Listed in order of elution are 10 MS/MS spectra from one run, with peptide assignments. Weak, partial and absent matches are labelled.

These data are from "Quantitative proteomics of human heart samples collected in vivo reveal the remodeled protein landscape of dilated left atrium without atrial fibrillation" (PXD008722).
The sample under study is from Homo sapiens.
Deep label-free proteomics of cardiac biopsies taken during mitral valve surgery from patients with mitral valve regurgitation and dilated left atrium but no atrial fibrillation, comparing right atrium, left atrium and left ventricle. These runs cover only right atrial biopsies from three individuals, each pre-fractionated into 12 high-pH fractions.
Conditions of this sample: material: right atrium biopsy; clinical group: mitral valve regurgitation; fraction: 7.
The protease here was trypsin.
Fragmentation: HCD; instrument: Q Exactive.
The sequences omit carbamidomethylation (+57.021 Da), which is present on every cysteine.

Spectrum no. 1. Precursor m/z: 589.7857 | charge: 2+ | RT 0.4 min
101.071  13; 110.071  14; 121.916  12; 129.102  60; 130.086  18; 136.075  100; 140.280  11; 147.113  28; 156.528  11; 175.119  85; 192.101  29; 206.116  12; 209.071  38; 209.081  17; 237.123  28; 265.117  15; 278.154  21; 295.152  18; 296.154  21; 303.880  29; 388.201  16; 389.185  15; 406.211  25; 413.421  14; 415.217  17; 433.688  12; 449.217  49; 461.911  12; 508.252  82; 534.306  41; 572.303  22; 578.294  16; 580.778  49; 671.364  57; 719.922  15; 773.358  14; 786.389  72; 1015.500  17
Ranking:
- YTQDHKQMK, firm, 99%
Error: +1.6 ppm; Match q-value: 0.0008; Order not fixed by the main ion series: none
Peak assignments: [(147.113, "y1"), (278.154, "y2"), (406.211, "y3"), (534.306, "y4"), (671.364, "y5"), (786.389, "y6"), (1015.500, "y8"), (508.252, "y8^2+"), (265.117, "b2"), (773.358, "b6"), (129.102, "y1-H2O"), (130.086, "y1-NH3"), (388.201, "y3-H2O"), (389.185, "y3-NH3"), (449.217, "y7-NH3^2+"), (237.123, "a2"), (580.778, "parent-H2O^2+"), (101.071, "imm(Q)"), (110.071, "imm(H)"), (136.075, "imm(Y)")]

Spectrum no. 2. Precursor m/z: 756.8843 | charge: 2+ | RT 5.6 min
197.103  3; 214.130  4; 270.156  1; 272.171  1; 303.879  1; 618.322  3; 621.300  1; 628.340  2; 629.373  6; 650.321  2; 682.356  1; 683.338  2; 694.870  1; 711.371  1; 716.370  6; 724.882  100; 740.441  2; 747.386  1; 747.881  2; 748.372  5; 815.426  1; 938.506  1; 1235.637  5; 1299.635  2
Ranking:
- GRPGPVAGHHQM[Oxidation]PR, tentative, 60%
Peak assignments: [(272.171, "y2"), (1299.635, "y12"), (650.321, "y12^2+"), (214.130, "b2"), (621.300, "b12^2+"), (1235.637, "y12-CH4SO"), (618.322, "y12-CH4SO^2+"), (197.103, "b2-NH3"), (724.882, "parent-CH4SO^2+"), (747.881, "parent-H2O^2+"), (748.372, "parent-NH3^2+")]

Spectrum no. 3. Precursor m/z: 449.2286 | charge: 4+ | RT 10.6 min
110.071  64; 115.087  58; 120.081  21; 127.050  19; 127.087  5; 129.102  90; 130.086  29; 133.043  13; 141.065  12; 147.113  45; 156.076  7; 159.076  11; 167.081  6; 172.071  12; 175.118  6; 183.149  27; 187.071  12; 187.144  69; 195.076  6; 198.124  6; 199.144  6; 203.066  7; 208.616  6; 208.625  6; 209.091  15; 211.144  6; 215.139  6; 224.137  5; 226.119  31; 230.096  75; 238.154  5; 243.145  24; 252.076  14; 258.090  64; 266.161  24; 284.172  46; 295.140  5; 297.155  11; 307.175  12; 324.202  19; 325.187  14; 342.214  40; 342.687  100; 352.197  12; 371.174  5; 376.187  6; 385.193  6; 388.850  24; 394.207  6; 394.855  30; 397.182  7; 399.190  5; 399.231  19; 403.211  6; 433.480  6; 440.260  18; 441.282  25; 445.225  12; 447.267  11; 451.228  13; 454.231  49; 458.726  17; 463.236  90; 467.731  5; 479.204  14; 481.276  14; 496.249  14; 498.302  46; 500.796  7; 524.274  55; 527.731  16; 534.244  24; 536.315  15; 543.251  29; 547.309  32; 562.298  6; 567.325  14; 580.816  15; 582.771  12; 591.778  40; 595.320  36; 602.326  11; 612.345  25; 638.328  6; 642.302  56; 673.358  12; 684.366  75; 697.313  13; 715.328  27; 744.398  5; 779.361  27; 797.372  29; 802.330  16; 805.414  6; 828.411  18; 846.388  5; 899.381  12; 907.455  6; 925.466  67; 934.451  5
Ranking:
- NKVVGNPCPICRDHK, firm, 99%
Error: +1.6 ppm; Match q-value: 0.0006; Order not fixed by the main ion series: N1-K2, C11-D13
Peak assignments: [(147.113, "y1"), (284.172, "y2"), (715.328, "y5"), (828.411, "y6"), (925.466, "y7"), (463.236, "y7^2+"), (543.251, "y8^2+"), (591.778, "y9^2+"), (394.855, "y9^3+"), (243.145, "b2"), (342.214, "b3"), (441.282, "b4"), (498.302, "b5"), (612.345, "b6"), (129.102, "y1-H2O"), (130.086, "y1-NH3"), (266.161, "y2-H2O"), (697.313, "y5-H2O"), (907.455, "y7-H2O"), (454.231, "y7-H2O^2+"), (534.244, "y8-H2O^2+"), (582.771, "y9-H2O^2+"), (226.119, "b2-NH3"), (324.202, "b3-H2O"), (325.187, "b3-NH3"), (481.276, "b5-NH3"), (595.320, "b6-NH3"), (371.174, "int. CPI"), (642.302, "int. PICRD"), (779.361, "int. PICRDH"), (110.071, "imm(H)"), (133.043, "imm(C(cam))")]

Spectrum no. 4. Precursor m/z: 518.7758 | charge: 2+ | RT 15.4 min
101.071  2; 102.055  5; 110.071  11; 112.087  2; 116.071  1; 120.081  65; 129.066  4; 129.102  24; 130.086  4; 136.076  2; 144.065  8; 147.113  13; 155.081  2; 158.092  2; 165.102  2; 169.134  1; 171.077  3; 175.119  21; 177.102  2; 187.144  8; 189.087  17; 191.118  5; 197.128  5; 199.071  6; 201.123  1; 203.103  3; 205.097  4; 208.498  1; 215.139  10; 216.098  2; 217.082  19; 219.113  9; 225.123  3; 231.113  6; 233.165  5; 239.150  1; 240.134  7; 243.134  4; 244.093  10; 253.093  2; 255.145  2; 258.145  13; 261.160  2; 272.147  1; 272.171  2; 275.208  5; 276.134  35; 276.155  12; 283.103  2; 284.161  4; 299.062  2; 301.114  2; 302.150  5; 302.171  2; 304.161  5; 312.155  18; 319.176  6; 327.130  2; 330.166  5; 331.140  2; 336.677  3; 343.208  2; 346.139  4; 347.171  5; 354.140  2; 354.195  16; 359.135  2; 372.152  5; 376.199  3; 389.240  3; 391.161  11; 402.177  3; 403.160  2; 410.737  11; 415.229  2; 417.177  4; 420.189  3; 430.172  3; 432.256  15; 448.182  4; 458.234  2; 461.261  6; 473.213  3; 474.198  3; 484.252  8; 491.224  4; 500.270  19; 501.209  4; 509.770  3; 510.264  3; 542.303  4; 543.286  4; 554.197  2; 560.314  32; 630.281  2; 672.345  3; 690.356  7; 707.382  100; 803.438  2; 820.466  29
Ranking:
- DTIFQKER, firm, 99%
Error: +2.1 ppm; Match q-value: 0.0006; Order not fixed by the main ion series: none
Peak assignments: [(175.119, "y1"), (304.161, "y2"), (432.256, "y3"), (560.314, "y4"), (707.382, "y5"), (354.195, "y5^2+"), (820.466, "y6"), (410.737, "y6^2+"), (461.261, "y7^2+"), (217.082, "b2"), (330.166, "b3"), (158.092, "y1-NH3"), (415.229, "y3-NH3"), (542.303, "y4-H2O"), (543.286, "y4-NH3"), (272.147, "y4-NH3^2+"), (690.356, "y5-NH3"), (803.438, "y6-NH3"), (199.071, "b2-H2O"), (312.155, "b3-H2O"), (189.087, "a2"), (302.171, "a3"), (509.770, "parent-H2O^2+"), (510.264, "parent-NH3^2+"), (187.144, "int. TI-CO"), (197.128, "int. TI-H2O"), (215.139, "int. TI"), (233.165, "int. IF-CO"), (240.134, "int. KE-H2O"), (258.145, "int. KE"), (261.160, "int. IF"), (276.134, "int. FQ"), (101.071, "imm(Q)"), (102.055, "imm(E)"), (112.087, "imm(R-NH3)"), (120.081, "imm(F)")]

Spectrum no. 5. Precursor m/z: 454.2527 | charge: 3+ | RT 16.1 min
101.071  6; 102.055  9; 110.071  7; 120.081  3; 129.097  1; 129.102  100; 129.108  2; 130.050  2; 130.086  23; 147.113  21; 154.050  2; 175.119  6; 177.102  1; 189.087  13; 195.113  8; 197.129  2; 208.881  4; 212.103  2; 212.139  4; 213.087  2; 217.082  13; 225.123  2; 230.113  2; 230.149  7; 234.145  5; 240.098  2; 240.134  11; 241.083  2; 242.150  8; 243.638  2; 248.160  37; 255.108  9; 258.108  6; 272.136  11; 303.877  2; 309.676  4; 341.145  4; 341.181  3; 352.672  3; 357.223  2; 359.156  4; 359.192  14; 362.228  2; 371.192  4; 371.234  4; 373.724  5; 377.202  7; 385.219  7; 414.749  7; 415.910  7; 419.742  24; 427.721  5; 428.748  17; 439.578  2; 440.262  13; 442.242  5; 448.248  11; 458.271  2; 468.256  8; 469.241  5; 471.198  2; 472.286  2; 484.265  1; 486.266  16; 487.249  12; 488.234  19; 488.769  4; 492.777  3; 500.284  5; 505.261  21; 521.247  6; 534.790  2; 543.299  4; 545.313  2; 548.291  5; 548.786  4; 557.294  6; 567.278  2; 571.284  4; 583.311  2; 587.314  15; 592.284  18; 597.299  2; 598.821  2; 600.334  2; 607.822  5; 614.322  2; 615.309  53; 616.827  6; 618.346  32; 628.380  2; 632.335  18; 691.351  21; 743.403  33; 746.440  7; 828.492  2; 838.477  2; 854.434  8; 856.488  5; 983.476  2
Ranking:
- DRLTEKLQETK, firm, 99%
Error: +0.4 ppm; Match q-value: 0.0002; Order not fixed by the main ion series: none
Peak assignments: [(147.113, "y1"), (248.160, "y2"), (377.202, "y3"), (505.261, "y4"), (618.346, "y5"), (309.676, "y5^2+"), (746.440, "y6"), (373.724, "y6^2+"), (488.769, "y8^2+"), (545.313, "y9^2+"), (415.910, "y10^3+"), (272.136, "b2"), (385.219, "b3"), (486.266, "b4"), (243.638, "b4^2+"), (615.309, "b5"), (743.403, "b6"), (856.488, "b7"), (428.748, "b7^2+"), (492.777, "b8^2+"), (557.294, "b9^2+"), (607.822, "b10^2+"), (129.102, "y1-H2O"), (130.086, "y1-NH3"), (230.149, "y2-H2O"), (359.192, "y3-H2O"), (487.249, "y4-H2O"), (488.234, "y4-NH3"), (600.334, "y5-H2O"), (255.108, "b2-NH3"), (468.256, "b4-H2O"), (469.241, "b4-NH3"), (597.299, "b5-H2O"), (838.477, "b7-H2O"), (419.742, "b7-H2O^2+"), (484.265, "b8-NH3^2+"), (548.291, "b9-H2O^2+"), (548.786, "b9-NH3^2+"), (598.821, "b10-H2O^2+"), (357.223, "a3"), (458.271, "a4"), (587.314, "a5"), (828.492, "a7"), (448.248, "parent-H2O^3+"), (230.113, "int. QE-CO"), (240.098, "int. QE-H2O"), (242.150, "int. LQ"), (258.108, "int. QE"), (341.145, "int. QET-H2O"), (359.156, "int. QET"), (371.192, "int. LQE"), (500.284, "int. RLTE"), (101.071, "imm(Q)"), (102.055, "imm(E)")]

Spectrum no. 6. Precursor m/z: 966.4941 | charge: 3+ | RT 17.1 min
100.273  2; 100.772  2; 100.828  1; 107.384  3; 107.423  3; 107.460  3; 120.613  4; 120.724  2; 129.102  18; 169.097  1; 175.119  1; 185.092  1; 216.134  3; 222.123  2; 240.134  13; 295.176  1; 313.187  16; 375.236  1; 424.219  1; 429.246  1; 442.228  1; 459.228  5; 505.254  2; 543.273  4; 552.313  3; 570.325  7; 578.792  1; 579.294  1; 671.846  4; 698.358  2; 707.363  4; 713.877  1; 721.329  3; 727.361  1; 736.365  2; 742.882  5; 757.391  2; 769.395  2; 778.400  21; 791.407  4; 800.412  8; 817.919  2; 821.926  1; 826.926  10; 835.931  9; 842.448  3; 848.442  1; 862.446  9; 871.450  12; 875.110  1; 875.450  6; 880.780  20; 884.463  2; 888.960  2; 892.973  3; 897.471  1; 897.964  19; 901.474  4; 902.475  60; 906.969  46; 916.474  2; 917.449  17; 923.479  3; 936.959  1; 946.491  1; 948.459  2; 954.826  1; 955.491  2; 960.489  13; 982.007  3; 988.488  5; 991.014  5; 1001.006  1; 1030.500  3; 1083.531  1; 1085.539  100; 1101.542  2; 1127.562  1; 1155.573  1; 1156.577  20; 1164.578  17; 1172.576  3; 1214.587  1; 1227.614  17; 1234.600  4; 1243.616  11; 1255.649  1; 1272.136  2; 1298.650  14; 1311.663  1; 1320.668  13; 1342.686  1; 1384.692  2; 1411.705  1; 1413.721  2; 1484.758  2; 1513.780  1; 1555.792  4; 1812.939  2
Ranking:
- EKPSKPTEKTEESKAAAPAPVSEAVCR, firm, 99%
Error: +0.1 ppm; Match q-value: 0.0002; Order not fixed by the main ion series: P6-E8, T10-E11, P20-V21, S22-E23, A24-C26
Peak assignments: [(175.119, "y1"), (505.254, "y4"), (721.329, "y6"), (917.449, "y8"), (459.228, "y8^2+"), (988.488, "y9"), (1085.539, "y10"), (543.273, "y10^2+"), (1156.577, "y11"), (578.792, "y11^2+"), (1227.614, "y12"), (1298.650, "y13"), (713.877, "y14^2+"), (1513.780, "y15"), (757.391, "y15^2+"), (936.959, "y18^2+"), (1001.006, "y19^2+"), (1164.578, "y22^2+"), (1272.136, "y24^2+"), (1320.668, "y25^2+"), (880.780, "y25^3+"), (923.479, "y26^3+"), (442.228, "b4"), (570.325, "b5"), (897.471, "b8"), (1255.649, "b11"), (1384.692, "b12"), (736.365, "b13^2+"), (800.412, "b14^2+"), (835.931, "b15^2+"), (871.450, "b16^2+"), (1812.939, "b17"), (906.969, "b17^2+"), (955.491, "b18^2+"), (991.014, "b19^2+"), (1155.573, "y22-H2O^2+"), (1311.663, "y25-H2O^2+"), (240.134, "b2-H2O"), (169.097, "b3-H2O^2+"), (424.219, "b4-H2O"), (552.313, "b5-H2O"), (727.361, "b13-H2O^2+"), (791.407, "b14-H2O^2+"), (826.926, "b15-H2O^2+"), (862.446, "b16-H2O^2+"), (897.964, "b17-H2O^2+"), (946.491, "b18-H2O^2+"), (982.007, "b19-H2O^2+"), (960.489, "parent-H2O^3+"), (185.092, "int. PS"), (216.134, "int. SK"), (295.176, "int. KPS-H2O"), (313.187, "int. KPS"), (579.294, "y11^2+ isotope")]

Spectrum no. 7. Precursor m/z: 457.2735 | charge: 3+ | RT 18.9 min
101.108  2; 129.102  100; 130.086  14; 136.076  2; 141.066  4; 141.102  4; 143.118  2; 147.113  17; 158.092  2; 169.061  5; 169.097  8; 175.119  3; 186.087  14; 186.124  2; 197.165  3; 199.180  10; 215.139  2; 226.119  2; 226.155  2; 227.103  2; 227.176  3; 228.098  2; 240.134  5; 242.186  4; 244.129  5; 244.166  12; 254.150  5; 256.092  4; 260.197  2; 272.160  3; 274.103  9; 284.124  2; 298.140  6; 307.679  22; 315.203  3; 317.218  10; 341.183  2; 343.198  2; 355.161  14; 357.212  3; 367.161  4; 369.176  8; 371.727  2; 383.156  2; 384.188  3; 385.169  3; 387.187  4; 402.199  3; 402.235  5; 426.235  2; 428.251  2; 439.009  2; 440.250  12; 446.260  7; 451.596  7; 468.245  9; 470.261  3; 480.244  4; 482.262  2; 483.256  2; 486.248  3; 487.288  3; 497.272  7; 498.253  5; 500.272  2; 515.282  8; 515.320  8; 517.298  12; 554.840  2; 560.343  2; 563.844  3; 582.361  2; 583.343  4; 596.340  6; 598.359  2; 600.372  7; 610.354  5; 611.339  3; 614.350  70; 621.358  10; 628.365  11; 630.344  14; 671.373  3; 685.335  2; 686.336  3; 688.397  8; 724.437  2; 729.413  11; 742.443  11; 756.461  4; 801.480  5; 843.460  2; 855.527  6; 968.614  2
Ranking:
- KDGTLLKPAEGIK, firm, 99%
Error: +0.7 ppm; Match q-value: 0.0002; Order not fixed by the main ion series: G3-T4
Peak assignments: [(147.113, "y1"), (260.197, "y2"), (317.218, "y3"), (446.260, "y4"), (517.298, "y5"), (614.350, "y6"), (307.679, "y6^2+"), (742.443, "y7"), (371.727, "y7^2+"), (855.527, "y8"), (968.614, "y9"), (563.844, "y11^2+"), (621.358, "y12^2+"), (244.129, "b2"), (402.199, "b4"), (515.282, "b5"), (628.365, "b6"), (756.461, "b7"), (129.102, "y1-H2O"), (130.086, "y1-NH3"), (242.186, "y2-H2O"), (428.251, "y4-H2O"), (500.272, "y5-NH3"), (596.340, "y6-H2O"), (724.437, "y7-H2O"), (554.840, "y11-H2O^2+"), (226.119, "b2-H2O"), (227.103, "b2-NH3"), (284.124, "b3-NH3"), (384.188, "b4-H2O"), (385.169, "b4-NH3"), (497.272, "b5-H2O"), (498.253, "b5-NH3"), (610.354, "b6-H2O"), (611.339, "b6-NH3"), (101.108, "a1"), (487.288, "a5"), (600.372, "a6"), (451.596, "parent-NH3^3+"), (141.102, "int. PA-CO"), (169.097, "int. PA"), (199.180, "int. LL-CO"), (215.139, "int. TL"), (226.155, "int. KP"), (227.176, "int. LL"), (254.150, "int. GTL-H2O"), (256.092, "int. DGT-H2O"), (272.160, "int. GTL"), (274.103, "int. DGT"), (298.140, "int. PAE"), (355.161, "int. PAEG"), (387.187, "int. DGTL"), (426.235, "int. KPAE"), (468.245, "int. PAEGI")]
Probably mixed in: ANVDISAPK, charge 2, m/z 457.75; its peaks: b2 186.087, y2 244.166, y3 315.203, y4 402.235, y5 515.320, y6 630.344, y7 729.413, y8 843.460

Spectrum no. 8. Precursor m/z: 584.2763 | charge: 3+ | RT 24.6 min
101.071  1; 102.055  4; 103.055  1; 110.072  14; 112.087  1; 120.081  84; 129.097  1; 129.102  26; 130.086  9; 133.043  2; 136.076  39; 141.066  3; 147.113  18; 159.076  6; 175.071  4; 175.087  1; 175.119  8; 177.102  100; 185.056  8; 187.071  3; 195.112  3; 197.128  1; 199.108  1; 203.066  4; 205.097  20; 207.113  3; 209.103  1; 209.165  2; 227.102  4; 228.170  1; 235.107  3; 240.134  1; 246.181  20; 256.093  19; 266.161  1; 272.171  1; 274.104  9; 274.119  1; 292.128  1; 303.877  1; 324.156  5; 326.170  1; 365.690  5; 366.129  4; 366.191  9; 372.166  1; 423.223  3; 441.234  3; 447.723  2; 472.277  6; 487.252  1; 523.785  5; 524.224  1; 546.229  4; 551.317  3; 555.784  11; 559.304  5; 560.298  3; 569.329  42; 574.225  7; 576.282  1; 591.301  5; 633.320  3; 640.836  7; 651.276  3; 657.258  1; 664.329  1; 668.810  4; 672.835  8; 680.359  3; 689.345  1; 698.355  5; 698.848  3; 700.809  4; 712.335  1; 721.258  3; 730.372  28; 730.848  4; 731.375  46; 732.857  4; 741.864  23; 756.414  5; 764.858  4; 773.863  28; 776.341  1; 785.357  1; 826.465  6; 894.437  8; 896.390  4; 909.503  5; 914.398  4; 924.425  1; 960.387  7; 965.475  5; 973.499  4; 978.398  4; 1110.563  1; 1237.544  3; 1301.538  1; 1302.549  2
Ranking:
- GFSDYAHM[Oxidation]KEPPEVK, firm, 99%
Error: +2.2 ppm; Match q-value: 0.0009; Order not fixed by the main ion series: G1-F2, K9-E10, P12-E13
Peak assignments: [(147.113, "y1"), (246.181, "y2"), (472.277, "y4"), (569.329, "y5"), (826.465, "y7"), (973.499, "y8"), (487.252, "y8^2+"), (1110.563, "y9"), (555.784, "y9^2+"), (591.301, "y10^2+"), (672.835, "y11^2+"), (773.863, "y13^2+"), (205.097, "b2"), (292.128, "b3"), (129.102, "y1-H2O"), (130.086, "y1-NH3"), (228.170, "y2-H2O"), (551.317, "y5-H2O"), (680.359, "y6-H2O"), (909.503, "y8-CH4SO"), (523.785, "y9-CH4SO^2+"), (559.304, "y10-CH4SO^2+"), (640.836, "y11-CH4SO^2+"), (741.864, "y13-CH4SO^2+"), (764.858, "y13-H2O^2+"), (274.119, "b3-H2O"), (177.102, "a2"), (175.071, "int. SD-CO"), (185.056, "int. SD-H2O"), (195.112, "int. PP"), (199.108, "int. EP-CO"), (203.066, "int. SD"), (207.113, "int. FS-CO"), (209.103, "int. AH"), (227.102, "int. EP"), (235.107, "int. FS"), (324.156, "int. EPP"), (326.170, "int. PEV"), (366.129, "int. SDY"), (372.166, "int. YAH"), (423.223, "int. PPEV"), (102.055, "imm(E)"), (110.072, "imm(H)"), (120.081, "imm(F)"), (136.076, "imm(Y)")]

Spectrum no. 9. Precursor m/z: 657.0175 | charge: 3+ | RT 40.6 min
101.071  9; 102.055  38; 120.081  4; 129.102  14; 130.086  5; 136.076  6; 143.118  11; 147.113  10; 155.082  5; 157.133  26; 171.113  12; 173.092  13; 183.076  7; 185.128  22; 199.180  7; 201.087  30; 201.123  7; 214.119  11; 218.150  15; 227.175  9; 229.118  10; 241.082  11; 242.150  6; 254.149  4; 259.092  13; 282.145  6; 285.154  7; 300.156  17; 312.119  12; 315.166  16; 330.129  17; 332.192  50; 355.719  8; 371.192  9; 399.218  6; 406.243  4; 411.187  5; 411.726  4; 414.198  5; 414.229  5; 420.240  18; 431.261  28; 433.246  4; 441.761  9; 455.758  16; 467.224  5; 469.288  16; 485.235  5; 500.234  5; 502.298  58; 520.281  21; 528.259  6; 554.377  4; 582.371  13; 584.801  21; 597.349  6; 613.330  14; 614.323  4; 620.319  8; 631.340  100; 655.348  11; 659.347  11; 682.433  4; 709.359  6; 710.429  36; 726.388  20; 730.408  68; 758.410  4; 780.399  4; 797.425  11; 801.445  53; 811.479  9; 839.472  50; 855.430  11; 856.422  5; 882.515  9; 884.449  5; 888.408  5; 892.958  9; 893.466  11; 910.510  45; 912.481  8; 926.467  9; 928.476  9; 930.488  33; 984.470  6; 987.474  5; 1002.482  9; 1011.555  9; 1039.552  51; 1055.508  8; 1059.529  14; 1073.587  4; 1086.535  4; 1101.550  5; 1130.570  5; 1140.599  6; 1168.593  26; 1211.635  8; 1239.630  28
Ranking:
- LAQRLQEAEEAVEAVNAK, firm, 99%
Error: +1.5 ppm; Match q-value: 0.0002; Order not fixed by the main ion series: Q3-R4
Peak assignments: [(147.113, "y1"), (218.150, "y2"), (332.192, "y3"), (431.261, "y4"), (502.298, "y5"), (631.340, "y6"), (730.408, "y7"), (801.445, "y8"), (930.488, "y9"), (1059.529, "y10"), (1130.570, "y11"), (892.958, "y16^2+"), (928.476, "y17^2+"), (185.128, "b2"), (469.288, "b4"), (582.371, "b5"), (710.429, "b6"), (355.719, "b6^2+"), (839.472, "b7"), (420.240, "b7^2+"), (910.510, "b8"), (455.758, "b8^2+"), (1039.552, "b9"), (520.281, "b9^2+"), (1168.593, "b10"), (584.801, "b10^2+"), (1239.630, "b11"), (620.319, "b11^2+"), (129.102, "y1-H2O"), (130.086, "y1-NH3"), (201.123, "y2-NH3"), (315.166, "y3-NH3"), (613.330, "y6-H2O"), (912.481, "y9-H2O"), (884.449, "y16-NH3^2+"), (411.726, "b7-NH3^2+"), (157.133, "a2"), (554.377, "a5"), (682.433, "a6"), (811.479, "a7"), (882.515, "a8"), (1011.555, "a9"), (1140.599, "a10"), (1211.635, "a11"), (143.118, "int. AV-CO"), (171.113, "int. AV"), (173.092, "int. EA-CO"), (183.076, "int. EA-H2O"), (201.087, "int. EA"), (214.119, "int. VN"), (229.118, "int. VE"), (241.082, "int. EE-H2O"), (242.150, "int. LQ"), (259.092, "int. EE"), (282.145, "int. EAV-H2O"), (285.154, "int. AVN"), (300.156, "int. EAV"), (312.119, "int. EAE-H2O"), (330.129, "int. EAE"), (371.192, "int. LQE"), (414.198, "int. EAVN"), (101.071, "imm(Q)"), (102.055, "imm(E)"), (893.466, "y16^2+ isotope")]

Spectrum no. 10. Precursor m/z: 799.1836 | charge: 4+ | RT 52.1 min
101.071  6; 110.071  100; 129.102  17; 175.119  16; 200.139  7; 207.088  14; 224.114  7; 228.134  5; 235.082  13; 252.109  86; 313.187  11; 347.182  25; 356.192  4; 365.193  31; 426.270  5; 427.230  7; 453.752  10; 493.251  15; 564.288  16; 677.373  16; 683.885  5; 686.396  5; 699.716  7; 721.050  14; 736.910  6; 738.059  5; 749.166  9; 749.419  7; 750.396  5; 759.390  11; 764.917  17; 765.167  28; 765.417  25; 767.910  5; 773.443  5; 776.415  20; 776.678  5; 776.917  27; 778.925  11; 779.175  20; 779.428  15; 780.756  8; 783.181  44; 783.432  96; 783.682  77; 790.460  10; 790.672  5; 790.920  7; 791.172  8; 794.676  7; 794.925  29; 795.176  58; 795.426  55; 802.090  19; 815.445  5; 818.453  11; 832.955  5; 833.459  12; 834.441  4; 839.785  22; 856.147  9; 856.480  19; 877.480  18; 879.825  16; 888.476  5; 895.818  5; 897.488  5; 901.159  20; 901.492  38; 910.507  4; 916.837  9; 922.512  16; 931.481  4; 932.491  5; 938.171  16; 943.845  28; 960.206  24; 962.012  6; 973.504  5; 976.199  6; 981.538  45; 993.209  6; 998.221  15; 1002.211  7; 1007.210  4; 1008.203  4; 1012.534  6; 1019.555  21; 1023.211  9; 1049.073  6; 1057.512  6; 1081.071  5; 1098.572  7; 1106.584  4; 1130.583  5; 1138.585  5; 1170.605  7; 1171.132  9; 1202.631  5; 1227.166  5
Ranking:
- HNIQALLKDSIVQLCTARPERPM[Oxidation]AFLR, firm, 99%
Error: +1.3 ppm; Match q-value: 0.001; Order not fixed by the main ion series: S10-V12, Q13-E20, P22-L26
Peak assignments: [(175.119, "y1"), (750.396, "y6"), (453.752, "y7^2+"), (931.481, "y15^2+"), (1081.071, "y18^2+"), (721.050, "y18^3+"), (1138.585, "y19^2+"), (759.390, "y19^3+"), (1202.631, "y20^2+"), (802.090, "y20^3+"), (839.785, "y21^3+"), (877.480, "y22^3+"), (901.159, "y23^3+"), (943.845, "y24^3+"), (981.538, "y25^3+"), (1019.555, "y26^3+"), (764.917, "y26^4+"), (252.109, "b2"), (365.193, "b3"), (493.251, "b4"), (564.288, "b5"), (677.373, "b6"), (790.460, "b7"), (815.445, "b21^3+"), (1007.210, "b26^3+"), (686.396, "y6-CH4SO"), (1049.073, "y18-CH4SO^2+"), (1106.584, "y19-CH4SO^2+"), (235.082, "b2-NH3"), (347.182, "b3-H2O"), (224.114, "a2"), (783.181, "parent-CH4SO^4+"), (794.676, "parent-H2O^4+"), (794.925, "parent-NH3^4+"), (313.187, "int. IQA"), (356.192, "int. NIQ"), (426.270, "int. IQAL"), (427.230, "int. NIQA"), (101.071, "imm(Q)"), (110.071, "imm(H)"), (765.167, "y26^4+ isotope"), (765.417, "y26^4+ 2nd isotope"), (783.432, "parent-CH4SO^4+ isotope"), (783.682, "parent-CH4SO^4+ 2nd isotope"), (795.176, "parent-NH3^4+ isotope"), (795.426, "parent-NH3^4+ 2nd isotope"), (901.492, "y23^3+ isotope")]